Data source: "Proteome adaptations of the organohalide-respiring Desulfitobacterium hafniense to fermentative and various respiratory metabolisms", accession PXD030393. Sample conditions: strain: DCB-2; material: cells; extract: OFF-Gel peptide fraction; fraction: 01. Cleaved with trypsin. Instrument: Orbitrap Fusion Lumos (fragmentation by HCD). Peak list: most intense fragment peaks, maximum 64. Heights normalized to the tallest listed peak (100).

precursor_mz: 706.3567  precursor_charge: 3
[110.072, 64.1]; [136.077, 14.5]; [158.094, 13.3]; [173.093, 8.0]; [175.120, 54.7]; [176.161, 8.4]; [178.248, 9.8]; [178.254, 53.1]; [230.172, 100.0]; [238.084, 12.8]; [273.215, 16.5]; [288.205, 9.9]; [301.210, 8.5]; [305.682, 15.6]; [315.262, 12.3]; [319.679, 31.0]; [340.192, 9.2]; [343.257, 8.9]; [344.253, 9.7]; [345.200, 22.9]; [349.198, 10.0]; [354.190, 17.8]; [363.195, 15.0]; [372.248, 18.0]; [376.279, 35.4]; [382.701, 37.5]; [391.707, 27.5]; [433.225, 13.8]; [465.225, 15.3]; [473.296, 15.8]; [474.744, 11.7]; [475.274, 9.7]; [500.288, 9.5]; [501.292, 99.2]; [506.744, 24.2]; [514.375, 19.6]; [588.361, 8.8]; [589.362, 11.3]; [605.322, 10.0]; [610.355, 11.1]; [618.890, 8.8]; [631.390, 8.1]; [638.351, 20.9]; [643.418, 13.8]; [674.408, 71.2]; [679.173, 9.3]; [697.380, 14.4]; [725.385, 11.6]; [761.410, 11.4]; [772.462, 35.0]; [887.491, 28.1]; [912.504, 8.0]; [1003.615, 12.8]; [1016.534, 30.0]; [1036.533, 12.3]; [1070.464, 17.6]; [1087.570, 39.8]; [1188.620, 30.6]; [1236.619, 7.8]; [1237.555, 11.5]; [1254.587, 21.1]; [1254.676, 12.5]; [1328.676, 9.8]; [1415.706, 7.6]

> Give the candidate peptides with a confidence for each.
(+229.16)-AAEHSGM(+15.99)TAEDQ(+0.98)ELLLR - 99%

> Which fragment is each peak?
175.120 [y1], 288.205 [y2], 514.375 [y4], 643.418 [y5], 772.462 [y6], 887.491 [y7], 1016.534 [y8], 1087.570 [y9], 1188.620 [y10], 301.210 [b1], 372.248 [b2], 501.292 [b3], 638.351 [b4], 319.679 [b4++], 725.385 [b5], 363.195 [b5++], 391.707 [b6++], 465.225 [b7++], 158.094 [y1-NH3], 1328.676 [y12-CH4SO], 1415.706 [y13-CH4SO], 354.190 [b5-H2O++], 382.701 [b6-H2O++], 506.744 [b8-H2O++], 273.215 [a1], 344.253 [a2], 473.296 [a3], 610.355 [a4], 173.093 [TA internal], 110.072 [immonium H], 230.172 [intact tag]